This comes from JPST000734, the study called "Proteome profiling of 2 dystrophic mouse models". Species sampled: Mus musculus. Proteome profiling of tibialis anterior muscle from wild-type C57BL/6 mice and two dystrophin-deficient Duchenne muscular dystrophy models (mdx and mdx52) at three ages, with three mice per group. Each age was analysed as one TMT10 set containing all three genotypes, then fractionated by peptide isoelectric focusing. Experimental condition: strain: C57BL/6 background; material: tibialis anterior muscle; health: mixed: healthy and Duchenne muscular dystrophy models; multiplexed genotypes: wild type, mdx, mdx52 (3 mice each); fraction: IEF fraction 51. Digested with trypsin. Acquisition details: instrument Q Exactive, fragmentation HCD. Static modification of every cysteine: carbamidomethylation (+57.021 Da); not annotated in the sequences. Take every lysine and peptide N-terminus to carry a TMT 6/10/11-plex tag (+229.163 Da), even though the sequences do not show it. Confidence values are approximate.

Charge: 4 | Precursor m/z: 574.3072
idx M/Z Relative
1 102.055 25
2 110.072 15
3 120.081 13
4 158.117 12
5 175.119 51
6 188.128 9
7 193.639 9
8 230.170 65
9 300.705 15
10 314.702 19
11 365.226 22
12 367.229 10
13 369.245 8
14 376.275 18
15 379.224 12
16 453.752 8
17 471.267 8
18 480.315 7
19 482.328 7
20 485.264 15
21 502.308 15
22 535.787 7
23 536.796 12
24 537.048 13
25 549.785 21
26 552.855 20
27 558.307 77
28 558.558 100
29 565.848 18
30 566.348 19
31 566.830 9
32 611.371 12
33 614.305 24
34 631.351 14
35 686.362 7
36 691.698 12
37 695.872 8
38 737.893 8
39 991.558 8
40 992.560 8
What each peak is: 102.055 [immonium E], 175.119 [y1], 193.639 [b1++], 230.170 [intact tag], 314.702 [b3++], 379.224 [b4++], 482.328 [b2-NH3], 502.308 [y6++], 558.307 [prec-CH4SO++++], 558.558 [prec-CH4SO++++ isotope], 566.830 [y7++], 611.371 [b3-NH3], 631.351 [y8++], 695.872 [y9++]
Proposed peptide: RIEEM[+15.9949]EEELQKTER
How sure: 99%
Other contenders: none in contention
Modified residues: oxidation on M5
Chemical formula: C90[13C]8H166N24[15N]2O34S
Precursor error: +0.3 ppm
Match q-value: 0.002